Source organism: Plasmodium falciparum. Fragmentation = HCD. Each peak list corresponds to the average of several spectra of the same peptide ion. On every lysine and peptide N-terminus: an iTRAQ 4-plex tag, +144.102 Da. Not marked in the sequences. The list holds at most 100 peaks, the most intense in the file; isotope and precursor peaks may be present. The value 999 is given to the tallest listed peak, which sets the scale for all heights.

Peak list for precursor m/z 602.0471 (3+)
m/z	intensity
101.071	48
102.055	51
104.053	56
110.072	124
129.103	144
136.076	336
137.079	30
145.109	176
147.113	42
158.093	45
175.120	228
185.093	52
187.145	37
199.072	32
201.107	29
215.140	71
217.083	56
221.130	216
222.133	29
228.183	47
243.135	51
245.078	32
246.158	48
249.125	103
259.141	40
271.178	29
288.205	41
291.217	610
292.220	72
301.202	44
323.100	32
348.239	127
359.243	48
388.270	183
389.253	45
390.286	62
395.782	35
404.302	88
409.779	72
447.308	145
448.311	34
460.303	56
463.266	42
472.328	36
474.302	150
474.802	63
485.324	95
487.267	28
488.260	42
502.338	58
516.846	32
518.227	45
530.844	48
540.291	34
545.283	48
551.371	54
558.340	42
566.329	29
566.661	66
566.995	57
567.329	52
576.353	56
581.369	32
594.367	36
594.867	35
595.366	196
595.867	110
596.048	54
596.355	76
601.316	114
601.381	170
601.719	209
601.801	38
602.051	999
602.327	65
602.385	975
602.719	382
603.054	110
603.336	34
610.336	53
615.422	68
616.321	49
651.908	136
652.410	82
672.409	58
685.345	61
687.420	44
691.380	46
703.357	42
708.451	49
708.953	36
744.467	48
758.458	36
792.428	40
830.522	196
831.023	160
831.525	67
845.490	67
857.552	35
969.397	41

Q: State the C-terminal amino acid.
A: Arginine, written R.

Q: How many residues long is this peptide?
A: 11 residues in total.

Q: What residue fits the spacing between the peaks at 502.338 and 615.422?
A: The residue matching the gap of 113.084 is leucine or isoleucine (L/I), residue mass 113.084.

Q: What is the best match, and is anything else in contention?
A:
1) KKEELELLITR [high, 99%]

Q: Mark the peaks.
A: immonium E 102.055, whole tag 145.109, y1-NH3 158.093, y1 175.120, y2-NH3 259.141, y3 389.253, b3^2 409.779, b4^2 474.302, b4^2+i 474.802, y4 502.338, b5^2 530.844, b6^2 595.366, b6^2+i 595.867, precursor-H2O^3 596.048, precursor^3 602.051, precursor^3+i 602.385, precursor^3+2i 602.719, precursor^3+3i 603.054, y5 615.422, b7^2 651.908, b7^2+i 652.410, b8^2 708.451, b8^2+i 708.953, y6 744.467, y7 857.552